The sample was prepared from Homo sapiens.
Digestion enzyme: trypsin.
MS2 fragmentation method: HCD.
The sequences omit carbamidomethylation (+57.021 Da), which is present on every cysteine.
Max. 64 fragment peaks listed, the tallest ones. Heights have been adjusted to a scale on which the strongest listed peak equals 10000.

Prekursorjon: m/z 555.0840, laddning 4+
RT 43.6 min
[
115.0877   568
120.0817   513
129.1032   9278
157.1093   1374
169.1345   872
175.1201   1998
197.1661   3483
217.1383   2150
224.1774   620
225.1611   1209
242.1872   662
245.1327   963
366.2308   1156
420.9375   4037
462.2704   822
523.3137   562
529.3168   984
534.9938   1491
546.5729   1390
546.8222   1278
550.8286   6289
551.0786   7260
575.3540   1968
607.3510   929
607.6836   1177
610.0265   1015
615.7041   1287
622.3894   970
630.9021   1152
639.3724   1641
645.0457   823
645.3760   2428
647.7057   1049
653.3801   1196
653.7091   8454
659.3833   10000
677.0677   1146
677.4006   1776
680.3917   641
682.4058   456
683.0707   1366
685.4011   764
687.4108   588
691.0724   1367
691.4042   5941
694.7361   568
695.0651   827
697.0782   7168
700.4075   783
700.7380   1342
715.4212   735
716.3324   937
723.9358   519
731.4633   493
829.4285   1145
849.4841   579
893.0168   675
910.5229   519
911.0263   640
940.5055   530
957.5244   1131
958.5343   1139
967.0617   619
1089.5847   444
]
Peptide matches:
* KIMIERGELFLRRISLSR | 0.99
Modifications: none
Error: +5.8 ppm
Bonds covered: 10 of 17
Species: Homo sapiens
Precursor neutral mass: 2216.307 Da
Residues the ladder does not order: I4-E5, G7-E8, L9-R12, S15-S17
Interpreted peaks:
120.0817,imm(F)
157.1093,y1-H2O
175.1201,y1
224.1774,b2-H2O
225.1611,b2-NH3
242.1872,b2
366.2308,y6++
420.9375,y10+++
462.2704,y4
534.9938,y13+++
550.8286,parent-NH3++++
551.0786,parent-NH3++++ isotope
575.3540,y5
615.7041,y15+++
622.3894,y10-NH3++
630.9021,y10++
659.3833,y16+++
697.0782,y17+++
715.4212,y12-NH3++
723.9358,y12++
731.4633,y6
940.5055,b8-NH3
957.5244,b8
958.5343,b8 isotope